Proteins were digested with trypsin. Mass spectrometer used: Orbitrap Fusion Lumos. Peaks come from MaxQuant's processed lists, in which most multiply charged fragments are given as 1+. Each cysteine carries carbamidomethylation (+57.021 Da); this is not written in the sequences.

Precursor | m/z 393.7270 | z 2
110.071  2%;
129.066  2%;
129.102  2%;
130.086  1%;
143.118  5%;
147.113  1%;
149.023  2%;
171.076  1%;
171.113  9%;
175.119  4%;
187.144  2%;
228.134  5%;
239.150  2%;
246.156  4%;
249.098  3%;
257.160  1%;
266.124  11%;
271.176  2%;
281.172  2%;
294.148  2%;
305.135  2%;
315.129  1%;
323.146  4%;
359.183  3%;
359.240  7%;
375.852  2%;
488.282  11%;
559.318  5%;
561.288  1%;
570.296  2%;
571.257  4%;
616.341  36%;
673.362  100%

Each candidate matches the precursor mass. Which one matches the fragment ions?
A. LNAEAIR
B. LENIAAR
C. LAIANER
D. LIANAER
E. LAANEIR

Candidate A, LNAEAIR. A count of matched b and y ions gives 6 for A, 3 for B, 2 for C, 2 for D and 2 for E.

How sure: very strong
Interpreted peaks: y6 (673.362), y4 (488.282), y3 (359.240), b2 (228.134), y5 (559.318), y1 (175.119), a3 (271.176), int NAE (315.129)